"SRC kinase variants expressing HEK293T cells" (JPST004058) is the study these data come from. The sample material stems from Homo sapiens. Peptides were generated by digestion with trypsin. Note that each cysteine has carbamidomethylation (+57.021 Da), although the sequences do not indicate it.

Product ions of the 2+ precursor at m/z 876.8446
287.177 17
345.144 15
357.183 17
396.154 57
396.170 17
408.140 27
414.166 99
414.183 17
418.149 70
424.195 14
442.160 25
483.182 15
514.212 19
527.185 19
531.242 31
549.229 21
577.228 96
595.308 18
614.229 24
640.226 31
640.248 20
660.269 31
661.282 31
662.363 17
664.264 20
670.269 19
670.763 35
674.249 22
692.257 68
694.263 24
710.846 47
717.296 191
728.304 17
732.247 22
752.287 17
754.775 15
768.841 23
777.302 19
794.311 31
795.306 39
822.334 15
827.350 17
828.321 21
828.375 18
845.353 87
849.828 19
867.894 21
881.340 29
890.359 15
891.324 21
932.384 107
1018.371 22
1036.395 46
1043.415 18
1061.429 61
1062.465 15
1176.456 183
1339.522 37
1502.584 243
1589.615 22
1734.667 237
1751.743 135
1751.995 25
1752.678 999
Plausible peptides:
1) YSYYDESQGEIY(+79.97)R 0.99
Molecular formula: C75H102N17O30P | Monoisotopic mass: 1751.6716 Da | Error: +1.7 ppm | Intensity explained: 70% | Protein match: Protein MEMO1 (MEMO1, Q9Y316) | Observed mass: 1751.675 Da | Residues whose order the peaks leave open: E10-I11, Y12-R13
Ion assignments:
287.177 17 unknown
345.144 15 unknown
357.183 17 unknown
396.154 57 b3-H2O
396.170 17 unknown
408.140 27 internal YDE
414.166 99 b3
414.183 17 unknown
418.149 70 y2
424.195 14 unknown
442.160 25 internal YYD
483.182 15 unknown
514.212 19 y3-NH3
527.185 19 unknown
531.242 31 unknown
549.229 21 unknown
577.228 96 b4
595.308 18 unknown
614.229 24 unknown
640.226 31 unknown
640.248 20 unknown
660.269 31 y4
661.282 31 unknown
662.363 17 unknown
664.264 20 a5
670.269 19 y10++
670.763 35 unknown
674.249 22 b5-H2O
692.257 68 b5
694.263 24 unknown
710.846 47 unknown
717.296 191 y5
728.304 17 unknown
732.247 22 unknown
752.287 17 unknown
754.775 15 unknown
768.841 23 unknown
777.302 19 unknown
794.311 31 unknown
795.306 39 y12++
822.334 15 unknown
827.350 17 y6-H2O
828.321 21 y6-NH3
828.375 18 unknown
845.353 87 y6
849.828 19 unknown
867.894 21 unknown
881.340 29 unknown
890.359 15 unknown
891.324 21 unknown
932.384 107 y7
1018.371 22 b8-H2O
1036.395 46 b8
1043.415 18 y8-H2O
1061.429 61 y8
1062.465 15 unknown
1176.456 183 y9
1339.522 37 y10
1502.584 243 y11
1589.615 22 y12
1734.667 237 unknown
1751.743 135 unknown
1751.995 25 unknown
1752.678 999 parent